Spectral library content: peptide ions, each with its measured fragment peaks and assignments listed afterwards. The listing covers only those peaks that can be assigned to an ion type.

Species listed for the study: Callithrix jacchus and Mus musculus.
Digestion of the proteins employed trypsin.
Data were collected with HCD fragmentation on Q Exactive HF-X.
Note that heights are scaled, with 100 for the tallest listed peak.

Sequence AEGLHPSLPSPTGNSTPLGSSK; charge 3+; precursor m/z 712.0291
```
picco 147.112 int. 27 y1+
picco 201.086 int. 14 b2+
picco 360.183 int. 39 y4-H2O+
picco 378.198 int. 39 y4+
picco 480.251 int. 24 a5+
picco 508.250 int. 60 b5+
picco 564.286 int. 16 y12-H2O++
picco 573.292 int. 28 y12++
picco 588.334 int. 100 y6+
picco 689.384 int. 28 y7+
picco 692.331 int. 18 b7+
picco 776.417 int. 29 y8+
picco 787.400 int. 20 b8-H2O+
picco 805.418 int. 73 b8+
picco 873.426 int. 13 y9-NH3+
picco 890.450 int. 19 y9+
picco 947.475 int. 53 y10+
picco 971.494 int. 48 b10-H2O+
picco 989.502 int. 69 b10+
picco 1048.530 int. 37 y11+
picco 1145.573 int. 18 y12+
```
Conf.: 0.99

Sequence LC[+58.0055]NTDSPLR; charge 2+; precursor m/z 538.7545
```
picco 86.097 int. 100 immonium L/I
picco 87.056 int. 13 immonium N
picco 88.039 int. 4 immonium D
picco 112.087 int. 13 immonium R-NH3
picco 157.108 int. 6 y1-H2O+
picco 158.092 int. 15 y1-NH3+
picco 175.119 int. 80 y1+
picco 247.110 int. 29 a2+
picco 275.105 int. 9 b2+
picco 385.256 int. 4 y3+
picco 472.289 int. 13 y4+
picco 587.312 int. 6 y5+
picco 688.356 int. 5 y6+
picco 802.410 int. 13 y7+
picco 963.412 int. 5 y8+
```
Conf.: 0.99